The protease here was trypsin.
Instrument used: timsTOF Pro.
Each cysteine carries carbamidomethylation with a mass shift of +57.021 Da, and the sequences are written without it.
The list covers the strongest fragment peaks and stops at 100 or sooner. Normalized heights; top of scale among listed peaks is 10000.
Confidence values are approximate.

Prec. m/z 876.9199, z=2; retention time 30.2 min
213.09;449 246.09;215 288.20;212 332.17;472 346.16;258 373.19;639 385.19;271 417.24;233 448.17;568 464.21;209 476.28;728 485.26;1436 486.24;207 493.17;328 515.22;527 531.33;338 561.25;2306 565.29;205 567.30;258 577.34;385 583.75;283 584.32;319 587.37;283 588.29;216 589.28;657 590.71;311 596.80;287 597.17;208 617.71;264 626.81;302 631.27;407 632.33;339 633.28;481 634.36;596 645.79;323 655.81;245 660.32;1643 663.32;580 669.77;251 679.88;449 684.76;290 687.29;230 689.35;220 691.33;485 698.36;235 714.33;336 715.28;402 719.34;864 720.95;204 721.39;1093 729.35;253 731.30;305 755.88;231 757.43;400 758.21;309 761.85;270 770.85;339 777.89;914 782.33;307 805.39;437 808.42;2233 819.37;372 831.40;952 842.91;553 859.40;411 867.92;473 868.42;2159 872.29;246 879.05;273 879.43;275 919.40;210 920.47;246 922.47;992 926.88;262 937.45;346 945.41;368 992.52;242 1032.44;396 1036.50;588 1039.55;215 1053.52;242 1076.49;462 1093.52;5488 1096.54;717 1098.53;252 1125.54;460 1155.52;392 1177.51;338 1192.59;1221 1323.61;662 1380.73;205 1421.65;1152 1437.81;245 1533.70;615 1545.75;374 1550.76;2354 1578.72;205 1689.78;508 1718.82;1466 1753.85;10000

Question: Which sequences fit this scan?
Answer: {"AMIGGMVGNNSSGTTSIR": "99%"}

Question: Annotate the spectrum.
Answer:
476.28,y(4)
577.34,y(5) +T
634.36,y(6) +G
721.39,y(7) +S
808.42,y(8) +S
922.47,y(9) +N
1036.50,y(10) +N
1093.52,y(11) +G
1192.59,y(12) +V
596.80,y(12)++
1323.61,y(13) +M
719.34,y(15)++ +GG
1550.76,y(16) +I
373.19,b(4)
561.25,b(6) +GM
660.32,b(7) +V
831.40,b(9) +GN
945.41,b(10) +N
1032.44,b(11) +S
1578.72,b(17)
1076.49,y(11)-NH3
588.29,y(12)-NH3++
867.92,parent-H2O++
868.42,parent-NH3++
246.09,internal GGM

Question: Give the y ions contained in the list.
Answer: y4, y5, y6, y7, y8, y9, y10, y11, y12, y13, y15 and y16.

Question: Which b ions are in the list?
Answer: b4, b6, b7, b9, b10, b11 and b17.

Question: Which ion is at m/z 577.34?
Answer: Ion y(5) is the peak at m/z 577.34: the last 5 residues (TTSIR), charge 1+.

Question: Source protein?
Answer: FAD-binding oxidoreductase (SAMN05444388_106133, A0A1M5Q1C7), residues 136 to 153; the same sequence is also encoded elsewhere (other genes: 1).